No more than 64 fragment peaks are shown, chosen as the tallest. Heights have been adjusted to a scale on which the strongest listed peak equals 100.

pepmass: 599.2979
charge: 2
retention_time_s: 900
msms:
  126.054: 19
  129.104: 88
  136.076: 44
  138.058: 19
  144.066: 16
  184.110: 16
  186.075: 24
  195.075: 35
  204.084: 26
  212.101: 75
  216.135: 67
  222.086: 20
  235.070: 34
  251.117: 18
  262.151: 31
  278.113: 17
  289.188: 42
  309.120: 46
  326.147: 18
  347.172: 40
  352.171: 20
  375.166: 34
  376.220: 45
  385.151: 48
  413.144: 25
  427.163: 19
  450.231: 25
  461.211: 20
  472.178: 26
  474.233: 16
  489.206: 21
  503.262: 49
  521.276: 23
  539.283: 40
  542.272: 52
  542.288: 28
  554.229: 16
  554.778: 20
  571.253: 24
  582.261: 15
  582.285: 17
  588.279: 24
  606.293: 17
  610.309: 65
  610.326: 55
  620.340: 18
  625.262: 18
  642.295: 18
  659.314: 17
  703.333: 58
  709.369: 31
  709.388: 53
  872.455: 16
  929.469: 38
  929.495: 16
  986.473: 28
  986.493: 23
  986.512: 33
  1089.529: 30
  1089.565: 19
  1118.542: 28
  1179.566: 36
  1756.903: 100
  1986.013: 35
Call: NPGGYVAYSKAA, 0.99
Modified residues: none; Monoisotopic mass: 1196.5826 Da; Precursor error: -1.1 ppm; Share of listed intensity explained: 44%; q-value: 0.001; Measured neutral mass: 1196.581 Da; Order not fixed by the main ion series: K10-A11
Annotation: b2 at 212.101, y6 at 610.326, y7 at 709.388, y11++ at 542.272, b4-NH3 at 309.120, y4 at 376.220, immonium Y at 136.076, y3 at 289.188, y5 at 539.283, y9 at 929.469, b2-NH3 at 195.075, internal PGGY at 375.166, b5-NH3 at 472.178, internal AYSK at 450.231, b6 at 588.279, b6-NH3 at 571.253, y10 at 986.493, y5-H2O at 521.276, b5 at 489.206, a5 at 461.211, b11++ at 554.778, b7-NH3 at 642.295, b4 at 326.147, b3-H2O at 251.117, b7 at 659.314, internal GGY at 278.113, y8 at 872.455, a2 at 184.110, internal PGGYV at 474.233

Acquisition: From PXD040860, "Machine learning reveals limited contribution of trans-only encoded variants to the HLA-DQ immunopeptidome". Material from Homo sapiens was analysed. Sample details: run type: fraction series; strain: IHW09043; material: HLA-homozygous B lymphoblastoid cells; medium: RPMI with 15% fetal bovine serum and sodium pyruvate; extract: HLA-DQ-bound peptides (SPVL3 antibody affinity eluate); fraction: RP-HPLC fraction 17. These are peptides measured without any protease digest. Data were collected on TripleTOF 5600.